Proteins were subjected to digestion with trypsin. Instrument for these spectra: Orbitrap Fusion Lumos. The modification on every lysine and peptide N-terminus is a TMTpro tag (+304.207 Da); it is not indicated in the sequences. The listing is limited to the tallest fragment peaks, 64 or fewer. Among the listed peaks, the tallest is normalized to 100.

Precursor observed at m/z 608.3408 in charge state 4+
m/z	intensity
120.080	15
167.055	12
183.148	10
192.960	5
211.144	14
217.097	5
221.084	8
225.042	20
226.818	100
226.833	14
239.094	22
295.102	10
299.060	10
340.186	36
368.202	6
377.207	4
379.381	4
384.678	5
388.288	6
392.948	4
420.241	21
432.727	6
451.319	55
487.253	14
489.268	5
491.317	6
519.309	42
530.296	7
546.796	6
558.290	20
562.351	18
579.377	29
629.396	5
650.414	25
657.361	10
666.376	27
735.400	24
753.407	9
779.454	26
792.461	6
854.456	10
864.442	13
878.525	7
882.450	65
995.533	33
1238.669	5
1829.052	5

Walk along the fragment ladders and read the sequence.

Precursor record: m/z 608.3408 | charge 4+ | neutral mass 2429.334 Da.

For the y series, read from the C-terminus and start from water plus a proton (19.018):
y1 451.319: +432.301 = K(+304.21)
y2 579.377: +128.058 = Q
y3 650.414: +71.037 = A
y4 779.454: +129.040 = E
y5 878.525: +99.071 = V
Gap from the last y ion to MH+: 1551.82 = a gap (residues unknown)

Stepping through the b ions from the N-terminus, beginning from a proton (1.007):
b1 420.241: +419.234 = D with the terminal +304.21
b2 519.309: +99.068 = V
b3 666.376: +147.067 = F
b4 753.407: +87.031 = S
b5 882.450: +129.043 = E
b6 995.533: +113.083 = L/I

Given the precursor mass, the b ion at 995.533 and the y ion at 878.525 break bonds that are 557.29 apart: a gap (residues unknown)

Result: DVFSEL<gap 557.29>VEAQK, incomplete where a mass is shown. L = Leu or Ile.

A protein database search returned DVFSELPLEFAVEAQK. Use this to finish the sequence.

The gap of 557.29 is PLEFA, calculated 557.285.
The peptide's calculated mass is 2429.334 Da.

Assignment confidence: almost certain, 99%
Peaks accounted for:
451.319 → y1
579.377 → y2
650.414 → y3
779.454 → y4
878.525 → y5
420.241 → b1
519.309 → b2
666.376 → b3
753.407 → b4
882.450 → b5
995.533 → b6
562.351 → y2-NH3
735.400 → b4-H2O
864.442 → b5-H2O
491.317 → a2
854.456 → a5
183.148 → internal LP-CO
211.144 → internal LP
340.186 → internal ELP
487.253 → internal PLEF
558.290 → internal PLEFA
657.361 → internal PLEFAV
120.080 → immonium F